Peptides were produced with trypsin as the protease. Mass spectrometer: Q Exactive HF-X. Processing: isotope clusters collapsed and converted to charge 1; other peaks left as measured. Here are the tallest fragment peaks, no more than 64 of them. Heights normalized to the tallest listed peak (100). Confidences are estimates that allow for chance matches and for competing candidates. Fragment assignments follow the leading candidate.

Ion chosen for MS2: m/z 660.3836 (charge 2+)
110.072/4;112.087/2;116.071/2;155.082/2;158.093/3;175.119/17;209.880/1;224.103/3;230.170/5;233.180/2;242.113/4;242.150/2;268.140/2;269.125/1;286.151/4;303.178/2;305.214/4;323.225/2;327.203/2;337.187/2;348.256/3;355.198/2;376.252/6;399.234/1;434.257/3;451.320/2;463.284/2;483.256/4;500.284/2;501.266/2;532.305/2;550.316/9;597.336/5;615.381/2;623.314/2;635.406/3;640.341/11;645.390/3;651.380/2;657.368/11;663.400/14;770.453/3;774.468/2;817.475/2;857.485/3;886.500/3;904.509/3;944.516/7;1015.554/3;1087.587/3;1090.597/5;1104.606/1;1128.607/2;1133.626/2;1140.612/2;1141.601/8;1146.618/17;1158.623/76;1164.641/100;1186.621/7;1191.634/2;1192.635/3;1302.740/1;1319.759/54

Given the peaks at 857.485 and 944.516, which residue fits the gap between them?
The interval measures 87.031 and matches serine (S), residue mass 87.032.

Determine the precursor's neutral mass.
That works out to 1318.753 Da: (m/z − 1.00728) × 2.

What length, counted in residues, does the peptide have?
The peptide has 10 residues.

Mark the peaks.
m/z 175.119: y1
m/z 303.178: y2
m/z 657.368: y6
m/z 770.453: y7
m/z 857.485: y8
m/z 944.516: y9
m/z 376.252: b1
m/z 463.284: b2
m/z 550.316: b3
m/z 663.400: b4
m/z 817.475: b6
m/z 904.509: b7
m/z 158.093: y1-NH3
m/z 286.151: y2-NH3
m/z 399.234: y3-NH3
m/z 640.341: y6-NH3
m/z 532.305: b3-H2O
m/z 645.390: b4-H2O
m/z 886.500: b7-H2O
m/z 348.256: a1
m/z 635.406: a4
m/z 651.380: p-H2O(2+)
m/z 1319.759: p
m/z 224.103: PGS-H2O internal
m/z 242.113: PGS internal
m/z 355.198: SLPG internal
m/z 483.256: PGSLQ internal
m/z 112.087: immonium R-NH3
m/z 305.214: tag ion

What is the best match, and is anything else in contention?
[TMTpro]-ASSLPGSLQR (confidence 99%)

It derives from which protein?
CLIP-associating protein 2 (CLASP2, O75122), residues 358 to 367.

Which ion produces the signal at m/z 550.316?
m/z 550.316 is labelled b3, which refers to the first 3 residues (ASS), charge 1+.